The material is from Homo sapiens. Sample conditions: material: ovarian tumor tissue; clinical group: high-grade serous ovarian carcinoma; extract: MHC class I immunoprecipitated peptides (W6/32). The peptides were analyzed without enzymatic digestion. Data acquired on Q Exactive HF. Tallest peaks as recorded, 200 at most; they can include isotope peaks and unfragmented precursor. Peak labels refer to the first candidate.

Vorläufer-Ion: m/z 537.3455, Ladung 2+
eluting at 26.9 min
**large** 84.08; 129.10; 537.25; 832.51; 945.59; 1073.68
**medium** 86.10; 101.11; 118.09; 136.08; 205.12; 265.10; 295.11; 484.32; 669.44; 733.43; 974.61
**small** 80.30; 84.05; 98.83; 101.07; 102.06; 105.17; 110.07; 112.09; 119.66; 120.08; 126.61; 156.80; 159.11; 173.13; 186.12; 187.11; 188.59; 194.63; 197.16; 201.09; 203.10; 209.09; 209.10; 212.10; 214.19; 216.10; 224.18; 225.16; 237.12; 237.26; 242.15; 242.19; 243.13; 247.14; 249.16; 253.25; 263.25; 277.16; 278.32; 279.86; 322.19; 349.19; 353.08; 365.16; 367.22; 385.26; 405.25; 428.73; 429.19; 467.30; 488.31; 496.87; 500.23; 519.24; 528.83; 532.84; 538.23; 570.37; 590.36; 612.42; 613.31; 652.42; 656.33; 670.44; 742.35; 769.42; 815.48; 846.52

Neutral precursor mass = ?
Evaluating 2 × (m/z − 1.00728) gives 1072.676 Da.

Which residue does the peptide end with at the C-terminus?
Valine, i.e. V.

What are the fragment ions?
118.09 y_1, 484.32 y_4, 612.42 y_5, 669.44 y_6, 832.51 y_7, 945.59 y_8, 242.19 b_2, 405.25 b_3, 590.36 b_5, 467.30 y_4-17, 652.42 y_6-17, 815.48 y_7-17, 224.18 b_2-18, 225.16 b_2-17, 101.11 a_1, 214.19 a_2, 528.83 p-17^2+, 1073.68 p, 186.12 internal GK, 249.16 internal LY-28, 277.16 internal LY, 349.19 internal YGK, 84.08 immonium K-17, 86.10 immonium L/I, 112.09 immonium R-17, 136.08 immonium Y, 670.44 y_6 isotope

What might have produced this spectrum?
KLYGKPIRV
Reliability: 0.99

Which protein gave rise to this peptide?
Splicing factor 3B subunit 4 (SF3B4, Q15427), residues 78 to 86.

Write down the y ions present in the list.
y1, y4, y5, y6, y7 and y8.

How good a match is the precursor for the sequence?
The deviation from the calculated m/z of 537.3451 is +0.7 ppm.

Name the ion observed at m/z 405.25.
The signal at m/z 405.25 is annotated b_3: the first 3 residues (KLY), charge 1+.